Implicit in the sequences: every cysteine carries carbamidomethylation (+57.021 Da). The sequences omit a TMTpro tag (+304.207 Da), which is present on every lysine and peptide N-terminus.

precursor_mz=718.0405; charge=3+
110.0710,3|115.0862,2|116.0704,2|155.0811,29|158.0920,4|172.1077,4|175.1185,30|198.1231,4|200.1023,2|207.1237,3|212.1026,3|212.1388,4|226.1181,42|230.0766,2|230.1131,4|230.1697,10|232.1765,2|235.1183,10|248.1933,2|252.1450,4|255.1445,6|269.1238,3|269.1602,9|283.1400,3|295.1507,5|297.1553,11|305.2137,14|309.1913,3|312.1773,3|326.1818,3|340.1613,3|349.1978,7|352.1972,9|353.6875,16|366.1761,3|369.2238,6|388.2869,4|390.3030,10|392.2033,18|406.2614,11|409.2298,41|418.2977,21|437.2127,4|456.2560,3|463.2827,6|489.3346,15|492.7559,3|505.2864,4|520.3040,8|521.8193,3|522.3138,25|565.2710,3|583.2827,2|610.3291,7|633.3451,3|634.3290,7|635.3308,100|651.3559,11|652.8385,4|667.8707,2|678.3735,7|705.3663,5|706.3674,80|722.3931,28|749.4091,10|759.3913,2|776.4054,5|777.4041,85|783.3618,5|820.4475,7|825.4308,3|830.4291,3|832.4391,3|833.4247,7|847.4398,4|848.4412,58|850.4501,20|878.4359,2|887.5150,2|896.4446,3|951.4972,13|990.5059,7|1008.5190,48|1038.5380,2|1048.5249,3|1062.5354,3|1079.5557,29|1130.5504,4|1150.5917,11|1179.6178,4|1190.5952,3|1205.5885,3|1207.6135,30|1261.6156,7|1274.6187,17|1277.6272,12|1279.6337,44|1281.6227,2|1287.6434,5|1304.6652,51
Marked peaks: 175.1185: y1, 312.1773: y2, 409.2298: y3, 522.3138: y4, 651.3559: y5, 326.1818: y5^2+, 722.3931: y6, 850.4501: y7, 951.4972: y8, 1008.5190: y9, 1079.5557: y10, 1150.5917: y11, 1207.6135: y12, 1304.6652: y13, 652.8385: y13^2+, 759.3913: y16^2+, 406.2614: b1, 463.2827: b2, 520.3040: b3, 635.3308: b4, 706.3674: b5, 777.4041: b6, 848.4412: b7, 158.0920: y1-NH3, 295.1507: y2-NH3, 392.2033: y3-NH3, 505.2864: y4-NH3, 633.3451: y5-H2O, 634.3290: y5-NH3, 705.3663: y6-NH3, 832.4391: y7-H2O, 833.4247: y7-NH3, 990.5059: y9-H2O, 1062.5354: y10-NH3, 1190.5952: y12-NH3, 1287.6434: y13-NH3, 830.4291: b7-H2O, 678.3735: a5, 749.4091: a6, 820.4475: a7, 155.0811: int. PG, 172.1077: int. QA-CO, 200.1023: int. QA, 207.1237: int. PH-CO, 212.1026: int. TQ-H2O, 226.1181: int. APG, 230.0766: int. GGD, 230.1131: int. TQ, 235.1183: int. PH, 297.1553: int. AAPG, 110.0710: imm H, 305.2137: tag ion
Peptide: TGGDAAAPGAAGTQAELPHR - 0.99
Mods: only the fixed ones
Matched intensity: 76%
From protein: Protein ERGIC-53 (Lman1, Q9D0F3)
Species: Mus musculus
Peptide ends: one end was not made by the enzyme
Order taken from the database: none

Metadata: Sampled organism(s): Mus musculus. Experimental condition: material: chondrocytes; extract: total protein (unenriched); fraction: 01. Protein cleavage by trypsin. The spectra were recorded on Orbitrap Fusion Lumos.